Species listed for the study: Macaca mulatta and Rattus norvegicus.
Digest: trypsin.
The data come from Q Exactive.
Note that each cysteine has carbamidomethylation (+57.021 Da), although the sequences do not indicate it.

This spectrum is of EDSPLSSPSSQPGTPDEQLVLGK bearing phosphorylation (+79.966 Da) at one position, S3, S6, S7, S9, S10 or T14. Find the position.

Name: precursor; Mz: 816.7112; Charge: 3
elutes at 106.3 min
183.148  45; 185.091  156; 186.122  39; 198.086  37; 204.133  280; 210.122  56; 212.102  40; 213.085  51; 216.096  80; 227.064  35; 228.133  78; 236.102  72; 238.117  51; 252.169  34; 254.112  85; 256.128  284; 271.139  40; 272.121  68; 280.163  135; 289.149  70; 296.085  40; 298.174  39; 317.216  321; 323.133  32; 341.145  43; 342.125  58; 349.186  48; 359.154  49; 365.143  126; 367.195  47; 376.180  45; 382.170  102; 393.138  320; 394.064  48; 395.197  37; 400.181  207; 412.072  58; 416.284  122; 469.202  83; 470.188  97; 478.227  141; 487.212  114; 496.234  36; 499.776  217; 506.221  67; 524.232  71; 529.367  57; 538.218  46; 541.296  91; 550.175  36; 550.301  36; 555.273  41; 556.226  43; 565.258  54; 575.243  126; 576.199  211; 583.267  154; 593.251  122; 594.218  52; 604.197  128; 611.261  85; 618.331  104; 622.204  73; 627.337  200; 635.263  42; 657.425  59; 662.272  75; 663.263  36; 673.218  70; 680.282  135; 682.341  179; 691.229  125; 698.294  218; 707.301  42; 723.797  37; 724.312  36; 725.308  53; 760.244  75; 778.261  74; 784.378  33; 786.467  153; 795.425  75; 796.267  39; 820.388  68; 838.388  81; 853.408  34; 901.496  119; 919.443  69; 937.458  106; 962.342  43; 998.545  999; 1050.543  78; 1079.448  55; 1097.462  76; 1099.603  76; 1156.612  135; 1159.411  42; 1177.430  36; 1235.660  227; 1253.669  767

The residue carrying it is S3: EDS(ph)PLSSPSSQPGTPDEQLVLGK. b3 at 412.072 and b5 at 622.204: consistent with S3, not with S6. Agreement with b3 at 412.072 and b5 at 622.204 is found for S3 but not for S7. Putting the modification on S3 matches b3 at 412.072, b5 at 622.204 and b7 at 796.267; putting it on S9 does not.

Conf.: firm, 99%
Assignments: y2 = 204.133, y3 = 317.216, y4 = 416.284, y5 = 529.367, y6 = 657.425, y7 = 786.467, y8 = 901.496, y9 = 998.545, y9(2+) = 499.776, y10(2+) = 550.301, y11 = 1156.612, y12 = 1253.669, y12(2+) = 627.337, b3 = 412.072, b5 = 622.204, b7 = 796.267, y2-H2O = 186.122, y10-H2O(2+) = 541.296, y12-H2O = 1235.660, y12-H2O(2+) = 618.331, b2-H2O = 227.064, b3-H2O = 394.064, b5-H3PO4 = 524.232, b5-H2O = 604.197, b6-H3PO4 = 611.261, b6-H2O = 691.229, b7-H3PO4 = 698.294, b7-H2O = 778.261, b9-H2O = 962.342, b11-H3PO4 = 1097.462, b11-H2O = 1177.430, internal SP = 185.091, internal SQ-H2O = 198.086, internal PD = 213.085, internal SQ = 216.096, internal PGT-H2O = 238.117, internal SSP-H2O = 254.112, internal PGT = 256.128, internal SSP = 272.121, internal PLS-H2O = 280.163, internal PLS = 298.174, internal PDE = 342.125, internal SSPS = 359.154, internal PSSQ = 400.181, internal PDEQ = 470.188, internal PDEQL = 583.267, internal PDEQLV = 682.341